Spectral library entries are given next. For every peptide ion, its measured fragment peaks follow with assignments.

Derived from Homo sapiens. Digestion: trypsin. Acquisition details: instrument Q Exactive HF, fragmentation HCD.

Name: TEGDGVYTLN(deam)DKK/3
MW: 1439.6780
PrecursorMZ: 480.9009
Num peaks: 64
120.081 166
129.066 33
129.102 480 y1-H2O
130.086 74 y1-NH3
136.076 999 imm(Y)
140.070 195
141.066 43
147.113 132 y1
159.076 36 int(EG-CO)
168.065 96
173.055 41 int(GD)
175.119 71
185.092 98
187.071 57 int(EG)
187.144 70 int(TL-CO)
203.103 440 a2
204.134 30
205.964 29
207.113 34
213.087 43 b2-H2O
215.139 35 int(TL)
226.118 60
230.077 102 int(GDG)
231.098 185 b2
233.092 84
237.123 33 int(YT-CO)
244.129 74 y4-H2O²⁺
248.160 115
251.102 121
257.197 41 y2-H2O
265.118 41 int(YT)
275.207 278 y2
279.097 134
283.140 173
301.150 122
304.003 32
304.024 37
323.135 33
329.145 56 int(GDGV)
341.108 51
359.155 67 int(N(deam)DK)
359.195 42
390.234 182 y3
398.250 35
401.286 37
412.182 60
440.177 47
441.732 30 y7²⁺
442.157 32 b5-H2O
460.167 32 b5
505.261 260 y4
527.293 68
530.330 46
531.238 34 a6
541.224 63 b6-H2O
559.233 54 b6
611.301 39
618.346 178 y5
682.340 170
701.383 39 y6-H2O
719.393 219 y6
797.364 117
864.442 57 y7-H2O
882.455 267 y7
Assignment confidence: 0.99